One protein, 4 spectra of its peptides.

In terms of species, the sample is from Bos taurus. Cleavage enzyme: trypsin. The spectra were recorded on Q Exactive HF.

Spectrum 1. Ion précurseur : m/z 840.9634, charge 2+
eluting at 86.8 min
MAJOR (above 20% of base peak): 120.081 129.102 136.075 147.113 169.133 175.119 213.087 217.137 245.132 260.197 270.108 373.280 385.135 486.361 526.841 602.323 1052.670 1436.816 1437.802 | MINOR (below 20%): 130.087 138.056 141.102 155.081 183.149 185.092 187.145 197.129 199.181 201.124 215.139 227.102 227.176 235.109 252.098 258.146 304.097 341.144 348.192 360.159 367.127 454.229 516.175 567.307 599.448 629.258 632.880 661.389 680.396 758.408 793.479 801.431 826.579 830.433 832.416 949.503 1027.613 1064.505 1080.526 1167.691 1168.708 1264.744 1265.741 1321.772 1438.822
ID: IMDGPDPENIILILK - 0.99
Fragment annotation: 129.10 y1-H2O+ | 130.09 y1-NH3+ | 147.11 y1+ | 155.08 int. GP | 185.09 int. PD-CO | 199.18 int. II-CO | 213.09 int. PD | 217.14 a2+ | 227.10 int. PE | 227.18 int. II | 245.13 b2+ | 260.20 y2+ | 270.11 int. DGP | 304.10 int. MDG | 341.14 int. PEN | 360.16 b3+ | 373.28 y3+ | 385.14 int. DGPD | 454.23 int. PENI | 486.36 y4+ | 526.84 y9++ | 599.45 y5+ | 629.26 b6+ | 632.88 y11++ | 661.39 y12++ | 680.40 int. PENIIL | 826.58 y7+ | 1052.67 y9+ | 1167.69 y10+ | 1264.74 y11+ | 1265.74 y11+ M+1 | 1321.77 y12+ | 1436.82 y13+

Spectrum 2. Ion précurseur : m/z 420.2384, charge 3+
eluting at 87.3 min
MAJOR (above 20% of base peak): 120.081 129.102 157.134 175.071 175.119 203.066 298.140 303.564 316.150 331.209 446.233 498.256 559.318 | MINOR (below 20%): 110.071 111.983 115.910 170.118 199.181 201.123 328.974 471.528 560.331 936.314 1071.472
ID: DSLLASLLDGVR - 0.99
Fragment annotation: 175.07 a2+ | 175.12 y1+ | 201.12 int. SL | 203.07 b2+ | 298.14 b3-H2O+ | 316.15 b3+ | 331.21 y3+ | 446.23 y4+ | 559.32 y5+

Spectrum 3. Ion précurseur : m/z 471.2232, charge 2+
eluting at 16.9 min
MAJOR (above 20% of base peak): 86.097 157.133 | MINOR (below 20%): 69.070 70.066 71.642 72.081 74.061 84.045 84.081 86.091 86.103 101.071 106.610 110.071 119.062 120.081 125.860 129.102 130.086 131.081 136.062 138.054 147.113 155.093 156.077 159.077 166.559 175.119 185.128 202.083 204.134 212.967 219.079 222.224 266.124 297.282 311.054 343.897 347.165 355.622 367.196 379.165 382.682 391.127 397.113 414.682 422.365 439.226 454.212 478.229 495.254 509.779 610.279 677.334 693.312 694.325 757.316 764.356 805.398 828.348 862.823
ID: IAM(+15.99)DQYGK - 0.99
Fragment annotation: 84.05 immonium Q-NH3 | 84.08 immonium K-NH3 | 86.10 immonium L/I | 101.07 immonium Q | 129.10 y1-H2O+ | 130.09 y1-NH3+ | 147.11 y1+ | 157.13 a2+ | 185.13 b2+ | 204.13 y2+ | 219.08 int. AM(+15.99) | 347.17 y6-CH4SO++ | 367.20 y3+ | 379.17 y6++ | 382.68 y7-CH4SO++ | 391.13 int. M(+15.99)DQ | 414.68 y7++ | 439.23 precursor-CH4SO++ | 478.23 y4-NH3+ | 495.25 y4+ | 610.28 y5+ | 757.32 y6+ | 764.36 y7-CH4SO+ | 828.35 y7+

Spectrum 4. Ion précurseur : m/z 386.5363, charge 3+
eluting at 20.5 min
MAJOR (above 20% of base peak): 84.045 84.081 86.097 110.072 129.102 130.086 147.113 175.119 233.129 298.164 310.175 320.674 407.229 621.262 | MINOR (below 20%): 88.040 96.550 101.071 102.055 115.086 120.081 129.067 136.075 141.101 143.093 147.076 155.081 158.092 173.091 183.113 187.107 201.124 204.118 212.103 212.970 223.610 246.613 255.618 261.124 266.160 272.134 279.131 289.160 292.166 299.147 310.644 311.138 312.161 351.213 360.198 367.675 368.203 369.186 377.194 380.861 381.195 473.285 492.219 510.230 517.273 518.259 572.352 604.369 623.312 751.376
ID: HKEDLQPYK - 0.99
Fragment annotation: 84.05 immonium E-H2O | 84.08 immonium K-NH3 | 86.10 immonium L/I | 88.04 immonium D | 101.07 immonium Q | 102.06 immonium E | 110.07 immonium H | 129.10 y1-H2O+ | 130.09 y1-NH3+ | 136.08 immonium Y | 147.08 y2-NH3++ | 147.11 y1+ | 204.12 y3++ | 233.13 int. PY-CO | 246.61 b4-H2O++ | 255.62 b4++ | 261.12 int. PY | 266.16 b2+ | 292.17 y2-H2O+ | 310.18 y2+ | 312.16 b5++ | 367.68 b6-NH3++ | 377.19 b3-H2O+ | 380.86 precursor-NH3+++ | 381.20 precursor-NH3+++ M+1 | 407.23 y3+ | 492.22 b4-H2O+ | 510.23 b4+ | 517.27 y4-H2O+ | 518.26 y4-NH3+ | 623.31 b5+ | 751.38 b6+

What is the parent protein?
DnaJ heat shock protein family (Hsp40) member C13 (DNAJC13, A0AAA9SZH0).